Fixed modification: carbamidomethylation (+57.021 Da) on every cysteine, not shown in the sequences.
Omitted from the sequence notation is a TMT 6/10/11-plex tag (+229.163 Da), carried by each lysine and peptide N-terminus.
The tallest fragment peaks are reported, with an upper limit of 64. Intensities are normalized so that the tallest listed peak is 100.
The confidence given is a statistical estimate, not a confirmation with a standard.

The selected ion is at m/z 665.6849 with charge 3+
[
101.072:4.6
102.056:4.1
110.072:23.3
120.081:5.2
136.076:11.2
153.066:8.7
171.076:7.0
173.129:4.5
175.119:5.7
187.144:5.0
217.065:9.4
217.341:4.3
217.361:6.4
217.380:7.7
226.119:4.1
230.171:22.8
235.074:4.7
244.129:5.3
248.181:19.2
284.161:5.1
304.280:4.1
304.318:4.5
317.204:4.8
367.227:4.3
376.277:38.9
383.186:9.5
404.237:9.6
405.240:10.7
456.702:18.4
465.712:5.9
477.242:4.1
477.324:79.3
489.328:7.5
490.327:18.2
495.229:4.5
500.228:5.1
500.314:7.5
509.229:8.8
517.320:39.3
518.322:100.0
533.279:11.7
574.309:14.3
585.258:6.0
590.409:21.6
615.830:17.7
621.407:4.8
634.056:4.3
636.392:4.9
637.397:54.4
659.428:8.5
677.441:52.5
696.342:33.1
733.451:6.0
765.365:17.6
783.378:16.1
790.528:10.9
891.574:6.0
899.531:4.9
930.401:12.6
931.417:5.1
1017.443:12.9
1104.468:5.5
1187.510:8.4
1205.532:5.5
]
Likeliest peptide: DSTYSM(+15.99)SSTLSLTK
Match confidence: 98%
Modified residues: oxidation on M6; Chemical formula: C79[13C]8H145N17[15N]2O31S; Precursor error: +2.3 ppm; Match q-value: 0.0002; Precursor neutral mass: 1994.033 Da; Order not fixed by the main ion series: D1-T3
Assigned peaks:
[
101.072:4.6 <unassigned>
102.056:4.1 <unassigned>
110.072:23.3 <unassigned>
120.081:5.2 <unassigned>
136.076:11.2 <imm(Y)>
153.066:8.7 <unassigned>
171.076:7.0 <unassigned>
173.129:4.5 <unassigned>
175.119:5.7 <unassigned>
187.144:5.0 <unassigned>
217.065:9.4 <internal SM(+15.99)-18>
217.341:4.3 <unassigned>
217.361:6.4 <unassigned>
217.380:7.7 <unassigned>
226.119:4.1 <unassigned>
230.171:22.8 <cleaved tag>
235.074:4.7 <internal SM(+15.99)>
244.129:5.3 <unassigned>
248.181:19.2 <unassigned>
284.161:5.1 <unassigned>
304.280:4.1 <unassigned>
304.318:4.5 <unassigned>
317.204:4.8 <a1>
367.227:4.3 <unassigned>
376.277:38.9 <y1>
383.186:9.5 <unassigned>
404.237:9.6 <a2>
405.240:10.7 <unassigned>
456.702:18.4 <unassigned>
465.712:5.9 <unassigned>
477.242:4.1 <unassigned>
477.324:79.3 <y2>
489.328:7.5 <unassigned>
490.327:18.2 <unassigned>
495.229:4.5 <unassigned>
500.228:5.1 <unassigned>
500.314:7.5 <unassigned>
509.229:8.8 <unassigned>
517.320:39.3 <unassigned>
518.322:100.0 <unassigned>
533.279:11.7 <b3>
574.309:14.3 <unassigned>
585.258:6.0 <unassigned>
590.409:21.6 <y3>
615.830:17.7 <unassigned>
621.407:4.8 <unassigned>
634.056:4.3 <unassigned>
636.392:4.9 <unassigned>
637.397:54.4 <unassigned>
659.428:8.5 <y4-18>
677.441:52.5 <y4>
696.342:33.1 <b4>
733.451:6.0 <unassigned>
765.365:17.6 <b5-18>
783.378:16.1 <b5>
790.528:10.9 <y5>
891.574:6.0 <y6>
899.531:4.9 <unassigned>
930.401:12.6 <b6>
931.417:5.1 <unassigned>
1017.443:12.9 <b7>
1104.468:5.5 <b8>
1187.510:8.4 <b9-18>
1205.532:5.5 <b9>
]

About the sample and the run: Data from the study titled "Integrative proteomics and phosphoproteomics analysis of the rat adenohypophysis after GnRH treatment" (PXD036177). Sample species: Rattus norvegicus. The sample: material: adenohypophysis; multiplexed conditions: negative control and GnRH (gonadorelin) treated. The digesting enzyme was trypsin. Instrument = Q Exactive HF; fragmentation = HCD.